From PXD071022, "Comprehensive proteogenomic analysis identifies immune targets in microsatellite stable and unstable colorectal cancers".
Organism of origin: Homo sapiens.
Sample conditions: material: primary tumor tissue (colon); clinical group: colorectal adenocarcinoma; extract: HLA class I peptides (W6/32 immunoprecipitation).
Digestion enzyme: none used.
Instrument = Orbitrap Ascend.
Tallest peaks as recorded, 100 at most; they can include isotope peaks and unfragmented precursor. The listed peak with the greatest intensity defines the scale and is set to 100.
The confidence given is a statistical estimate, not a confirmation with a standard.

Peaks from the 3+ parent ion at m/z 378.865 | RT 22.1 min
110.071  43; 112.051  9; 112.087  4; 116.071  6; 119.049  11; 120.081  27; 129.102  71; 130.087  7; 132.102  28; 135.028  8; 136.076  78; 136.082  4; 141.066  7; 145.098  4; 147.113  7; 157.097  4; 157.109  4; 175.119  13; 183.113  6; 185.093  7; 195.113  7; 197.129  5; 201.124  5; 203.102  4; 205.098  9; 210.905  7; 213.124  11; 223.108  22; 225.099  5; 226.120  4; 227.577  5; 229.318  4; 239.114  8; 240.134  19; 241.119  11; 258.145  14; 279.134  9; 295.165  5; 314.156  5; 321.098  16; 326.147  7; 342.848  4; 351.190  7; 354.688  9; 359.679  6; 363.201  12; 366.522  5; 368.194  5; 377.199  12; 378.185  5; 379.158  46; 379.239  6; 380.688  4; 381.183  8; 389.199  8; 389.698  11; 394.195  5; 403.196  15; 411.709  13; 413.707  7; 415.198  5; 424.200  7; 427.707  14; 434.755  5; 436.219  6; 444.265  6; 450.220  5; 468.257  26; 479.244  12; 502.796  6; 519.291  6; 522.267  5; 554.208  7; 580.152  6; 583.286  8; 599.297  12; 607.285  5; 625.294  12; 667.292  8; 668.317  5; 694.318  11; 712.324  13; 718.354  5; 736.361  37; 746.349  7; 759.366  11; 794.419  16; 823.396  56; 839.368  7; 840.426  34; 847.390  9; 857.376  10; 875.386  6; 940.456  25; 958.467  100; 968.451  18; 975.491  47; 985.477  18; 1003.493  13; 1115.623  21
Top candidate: KEKETHSYL (confidence 95%)
PTMs: none
Chemical formula: C50H79N13O17
Theoretical neutral mass: 1133.5717 Da
Explained intensity: 34%
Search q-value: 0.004
Source protein: Ras association domain-containing protein 3 (RASSF3, Q86WH2)
Residues: 41-49
Observed mass: 1133.573 Da
Residues whose order the peaks leave open: K1-E2, K3-H6
Marked peaks: imm(H) at 110.071, y1 at 132.102, imm(Y) at 136.076, b2-18 at 240.134, b2-17 at 241.119, b2 at 258.145, y2 at 295.165, internal THS at 326.147, b6-18^2 at 368.194, b6^2 at 377.199, b7-18^2 at 411.709, b5-17 at 599.297, b6-17 at 736.361, b7-17 at 823.396, b7 at 840.426, a8 at 975.491, b8-18 at 985.477, b8 at 1003.493